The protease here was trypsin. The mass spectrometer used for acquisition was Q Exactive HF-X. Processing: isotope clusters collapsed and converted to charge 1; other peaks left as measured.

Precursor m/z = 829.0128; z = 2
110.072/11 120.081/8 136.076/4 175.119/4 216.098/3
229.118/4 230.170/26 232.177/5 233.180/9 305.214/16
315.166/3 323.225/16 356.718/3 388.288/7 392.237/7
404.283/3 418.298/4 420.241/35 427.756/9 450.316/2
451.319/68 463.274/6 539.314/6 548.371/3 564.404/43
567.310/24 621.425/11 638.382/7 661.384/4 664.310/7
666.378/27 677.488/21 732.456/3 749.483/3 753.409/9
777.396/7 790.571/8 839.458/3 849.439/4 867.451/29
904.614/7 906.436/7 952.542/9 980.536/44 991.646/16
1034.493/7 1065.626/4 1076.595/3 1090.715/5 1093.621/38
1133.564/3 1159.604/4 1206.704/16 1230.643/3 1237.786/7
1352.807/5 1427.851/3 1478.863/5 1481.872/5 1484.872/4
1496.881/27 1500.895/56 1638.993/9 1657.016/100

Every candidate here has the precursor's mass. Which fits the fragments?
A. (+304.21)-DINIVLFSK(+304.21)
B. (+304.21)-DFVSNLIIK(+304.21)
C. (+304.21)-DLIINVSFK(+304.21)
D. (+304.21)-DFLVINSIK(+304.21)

Which one? B, (+304.21)-DFVSNLIIK(+304.21).

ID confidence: very high, 99%
Ions assigned: {"parent+": 1657.016, "y1+": 451.319, "b6+": 980.536, "y2+": 564.404, "b7+": 1093.621, "b1+": 420.241, "b5+": 867.451, "b3+": 666.378, "b2+": 567.310, "y3+": 677.488, "y6+": 991.646, "b8+": 1206.704, "intact tag": 305.214, "b4+": 753.409, "a6+": 952.542, "y4+": 790.571, "Imm-F": 120.081, "a3+": 638.382, "y8+": 1237.786, "y5+": 904.614, "a2+": 539.314, "y7+": 1090.715, "b5-H2O+": 849.439, "a7+": 1065.626, "a5+": 839.458, "int(SNL)": 315.166, "b7-NH3+": 1076.595}